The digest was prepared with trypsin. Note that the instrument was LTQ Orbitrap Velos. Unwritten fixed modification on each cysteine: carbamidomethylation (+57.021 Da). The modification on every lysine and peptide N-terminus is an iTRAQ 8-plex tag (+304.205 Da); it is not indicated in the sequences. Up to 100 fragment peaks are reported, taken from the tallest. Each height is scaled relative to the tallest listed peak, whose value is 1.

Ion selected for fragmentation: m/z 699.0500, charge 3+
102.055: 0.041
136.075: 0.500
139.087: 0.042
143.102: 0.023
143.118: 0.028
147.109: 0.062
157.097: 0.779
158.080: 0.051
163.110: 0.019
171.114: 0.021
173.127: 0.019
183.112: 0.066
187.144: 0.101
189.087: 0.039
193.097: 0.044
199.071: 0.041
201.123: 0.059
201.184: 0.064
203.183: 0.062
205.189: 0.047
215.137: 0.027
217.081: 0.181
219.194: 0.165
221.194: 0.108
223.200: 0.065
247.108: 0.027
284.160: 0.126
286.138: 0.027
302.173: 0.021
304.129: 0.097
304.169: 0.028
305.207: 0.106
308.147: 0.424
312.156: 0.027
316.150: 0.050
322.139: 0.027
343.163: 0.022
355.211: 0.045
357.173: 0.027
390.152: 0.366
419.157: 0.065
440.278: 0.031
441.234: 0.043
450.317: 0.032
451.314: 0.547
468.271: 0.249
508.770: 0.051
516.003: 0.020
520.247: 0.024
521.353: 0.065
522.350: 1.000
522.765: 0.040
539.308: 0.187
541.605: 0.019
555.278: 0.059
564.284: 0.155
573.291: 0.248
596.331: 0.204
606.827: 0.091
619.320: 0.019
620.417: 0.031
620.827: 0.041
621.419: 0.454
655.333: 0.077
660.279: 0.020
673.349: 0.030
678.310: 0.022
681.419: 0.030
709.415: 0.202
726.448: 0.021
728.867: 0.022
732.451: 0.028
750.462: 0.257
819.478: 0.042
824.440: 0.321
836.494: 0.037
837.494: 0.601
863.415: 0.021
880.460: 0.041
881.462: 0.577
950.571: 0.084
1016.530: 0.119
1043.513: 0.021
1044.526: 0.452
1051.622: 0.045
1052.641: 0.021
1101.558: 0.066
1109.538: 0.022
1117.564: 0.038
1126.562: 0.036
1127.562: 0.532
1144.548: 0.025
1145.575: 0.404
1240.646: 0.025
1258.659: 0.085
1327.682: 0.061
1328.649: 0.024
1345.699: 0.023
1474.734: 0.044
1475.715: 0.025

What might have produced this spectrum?
YAGLDGYTISEVAK (confident)

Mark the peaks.
- y1, 451.314
- y2, 522.350
- y3, 621.419
- y4, 750.462
- y5, 837.494
- y6, 950.571
- y7, 1051.622
- b1, 468.271
- b2, 539.308
- b3, 596.331
- b4, 709.415
- b5, 824.440
- b6, 881.462
- b7, 1044.526
- b8, 1145.575
- b9, 1258.659
- b10, 1345.699
- b11, 1474.734
- y4-18, 732.451
- y5-18, 819.478
- b8-18, 1127.562
- b9-18, 1240.646
- b10-18, 1327.682
- a1, 440.278
- a4, 681.419
- a7, 1016.530
- int(IS-28), 173.127
- int(IS-18), 183.112
- int(TI-28), 187.144
- int(SE-28), 189.087
- int(SE-18), 199.071
- int(IS), 201.123
- int(TI), 215.137
- int(SE), 217.081
- int(GLD), 286.138
- int(GYT-18), 304.129
- int(SEV), 316.150
- int(GYT), 322.139
- int(AGLD), 357.173
- Imm-E, 102.055
- Imm-Y, 136.075

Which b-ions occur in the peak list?
b1, b2, b3, b4, b5, b6, b7, b8, b9, b10 and b11.

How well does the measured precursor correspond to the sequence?
Taking 699.0559 as the calculated m/z, the error equals -8.4 ppm.